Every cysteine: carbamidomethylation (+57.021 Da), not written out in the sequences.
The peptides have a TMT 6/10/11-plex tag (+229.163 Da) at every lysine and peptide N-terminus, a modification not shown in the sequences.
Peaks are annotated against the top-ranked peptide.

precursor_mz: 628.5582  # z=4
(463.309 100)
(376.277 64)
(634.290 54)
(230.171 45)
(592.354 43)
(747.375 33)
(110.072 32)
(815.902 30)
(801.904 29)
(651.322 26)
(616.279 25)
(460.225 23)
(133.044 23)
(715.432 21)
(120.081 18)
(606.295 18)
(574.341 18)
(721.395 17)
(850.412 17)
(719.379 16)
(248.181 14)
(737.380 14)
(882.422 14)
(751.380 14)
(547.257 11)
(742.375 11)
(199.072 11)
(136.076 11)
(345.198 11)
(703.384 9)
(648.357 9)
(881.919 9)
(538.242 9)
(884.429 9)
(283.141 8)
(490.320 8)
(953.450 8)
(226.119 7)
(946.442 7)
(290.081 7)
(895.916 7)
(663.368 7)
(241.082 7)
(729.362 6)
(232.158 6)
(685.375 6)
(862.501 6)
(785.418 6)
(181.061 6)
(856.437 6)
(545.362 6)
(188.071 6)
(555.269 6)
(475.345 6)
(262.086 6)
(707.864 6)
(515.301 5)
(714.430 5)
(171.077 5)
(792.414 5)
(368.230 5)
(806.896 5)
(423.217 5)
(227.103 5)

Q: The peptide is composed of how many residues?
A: Length: 17 residues.

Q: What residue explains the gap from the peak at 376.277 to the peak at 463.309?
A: Delta = 87.032; match: serine (S) (residue mass 87.032).

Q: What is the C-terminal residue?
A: It is lysine (K).

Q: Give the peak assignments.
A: y2 at 463.309 | y1 at 376.277 | b4 at 634.290 | whole tag at 230.171 | y3 at 592.354 | b5 at 747.375 | b12++ at 815.902 | b9++ at 651.322 | b4-H2O at 616.279 | b2 at 460.225 | immonium C(cam) at 133.044 | a4 at 606.295 | y3-H2O at 574.341 | y4 at 721.395 | a5 at 719.379 | b11++ at 751.380 | b3 at 547.257 | b11-H2O++ at 742.375 | b1 at 345.198 | y4-H2O at 703.384 | int. EC at 290.081 | b13++ at 895.916 | b5-H2O at 729.362 | y2++ at 232.158 | int. PWRD at 555.269 | int. EC-CO at 262.086 | b10++ at 707.864 | b12-H2O++ at 806.896

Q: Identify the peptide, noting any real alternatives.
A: DN(deam)SSLPWRDLSECEESK
Assignment confidence: 0.99
Other contenders: nothing close

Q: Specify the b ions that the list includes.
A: b1, b2, b3, b4, b5, b9, b10, b11, b12 and b13.

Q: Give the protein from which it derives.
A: Glucagon-like peptide 1 receptor (Glp1r, O35659), residues 114 to 130.

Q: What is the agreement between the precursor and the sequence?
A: Calc. m/z 628.5573, error +1.4 ppm.